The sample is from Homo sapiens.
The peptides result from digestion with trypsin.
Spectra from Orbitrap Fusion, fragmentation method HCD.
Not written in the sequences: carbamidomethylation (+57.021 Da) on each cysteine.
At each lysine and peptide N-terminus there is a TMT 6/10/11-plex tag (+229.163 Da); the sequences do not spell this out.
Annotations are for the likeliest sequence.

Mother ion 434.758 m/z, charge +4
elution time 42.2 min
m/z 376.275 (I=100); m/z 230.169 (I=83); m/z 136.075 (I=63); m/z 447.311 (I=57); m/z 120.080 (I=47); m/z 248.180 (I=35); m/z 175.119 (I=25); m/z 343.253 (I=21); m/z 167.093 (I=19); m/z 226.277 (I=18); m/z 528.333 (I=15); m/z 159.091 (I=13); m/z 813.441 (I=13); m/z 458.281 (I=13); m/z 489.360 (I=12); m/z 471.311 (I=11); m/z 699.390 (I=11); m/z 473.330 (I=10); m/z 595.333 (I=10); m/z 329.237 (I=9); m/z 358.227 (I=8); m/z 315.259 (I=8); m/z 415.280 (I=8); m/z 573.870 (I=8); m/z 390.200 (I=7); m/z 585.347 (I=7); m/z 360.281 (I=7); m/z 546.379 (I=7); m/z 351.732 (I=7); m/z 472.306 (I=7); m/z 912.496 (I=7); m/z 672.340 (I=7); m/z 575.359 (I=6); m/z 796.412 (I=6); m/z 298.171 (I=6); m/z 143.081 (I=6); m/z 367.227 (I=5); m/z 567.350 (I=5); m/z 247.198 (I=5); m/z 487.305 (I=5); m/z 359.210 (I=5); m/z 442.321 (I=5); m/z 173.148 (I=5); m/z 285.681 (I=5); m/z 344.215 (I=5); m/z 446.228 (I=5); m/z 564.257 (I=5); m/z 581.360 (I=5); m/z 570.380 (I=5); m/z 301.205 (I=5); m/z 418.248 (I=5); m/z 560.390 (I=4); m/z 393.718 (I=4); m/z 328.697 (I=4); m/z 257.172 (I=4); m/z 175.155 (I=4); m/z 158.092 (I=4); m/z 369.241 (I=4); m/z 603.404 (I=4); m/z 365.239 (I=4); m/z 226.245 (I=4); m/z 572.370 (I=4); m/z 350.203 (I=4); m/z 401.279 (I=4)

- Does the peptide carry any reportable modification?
  No, none to report.

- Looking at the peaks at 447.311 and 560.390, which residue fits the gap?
  The gap is 113.079, which matches leucine or isoleucine (L/I), residue mass 113.084.

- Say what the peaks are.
  y1 at 376.28, y2 at 447.31, y3 at 560.39, b1 at 343.25, b2 at 471.31, b3 at 585.35, b4 at 699.39, b5 at 813.44, b6 at 912.50, b3-H2O at 567.35, b5-NH3 at 796.41, a1 at 315.26, imm. Y at 136.08, whole tag at 230.17

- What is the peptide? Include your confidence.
  LQNNNVYTIAK
Confidence: 99%

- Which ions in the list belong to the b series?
  b1, b2, b3, b4, b5 and b6.

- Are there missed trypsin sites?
  There are none.

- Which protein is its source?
  AP-2 complex subunit beta (AP2B1, P63010), residues 868 to 878.